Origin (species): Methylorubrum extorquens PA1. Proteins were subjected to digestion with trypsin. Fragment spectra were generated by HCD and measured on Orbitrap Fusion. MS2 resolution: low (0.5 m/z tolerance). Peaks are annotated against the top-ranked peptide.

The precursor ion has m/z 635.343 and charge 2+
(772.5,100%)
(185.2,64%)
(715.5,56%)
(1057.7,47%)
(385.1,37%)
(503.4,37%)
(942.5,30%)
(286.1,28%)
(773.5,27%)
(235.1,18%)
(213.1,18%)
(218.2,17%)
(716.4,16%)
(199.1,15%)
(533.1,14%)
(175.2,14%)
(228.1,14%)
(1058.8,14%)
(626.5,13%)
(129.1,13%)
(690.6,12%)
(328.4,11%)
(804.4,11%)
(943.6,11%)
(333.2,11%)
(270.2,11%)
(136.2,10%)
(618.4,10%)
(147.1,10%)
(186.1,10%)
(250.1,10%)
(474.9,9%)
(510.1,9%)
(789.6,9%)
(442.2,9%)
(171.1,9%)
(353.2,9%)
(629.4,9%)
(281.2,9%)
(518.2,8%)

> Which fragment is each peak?
175.2 [y1+ +R] | 333.2 [y3+ +SA] | 503.4 [y5+ +GI] | 618.4 [y6+ +D] | 715.5 [y7+ +P] | 772.5 [y8+ +G] | 942.5 [y10+ +GL] | 1057.7 [y11+ +D] | 213.1 [b2+ +VI] | 328.4 [b3+ +D] | 385.1 [b4+ +G] | 228.1 [y2-H2O+] | 185.2 [a2+] | 626.5 [p-H2O++] | 716.4 [y7+ iso1] | 773.5 [y8+ iso1] | 943.6 [y10+ iso1] | 1058.8 [y11+ iso1]

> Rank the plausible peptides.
{"VIDGLGPDGISAR": "99%"}

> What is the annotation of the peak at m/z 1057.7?
m/z 1057.7 is y11+: the last 11 residues (DGLGPDGISAR), charge 1+.

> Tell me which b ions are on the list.
b2, b3 and b4.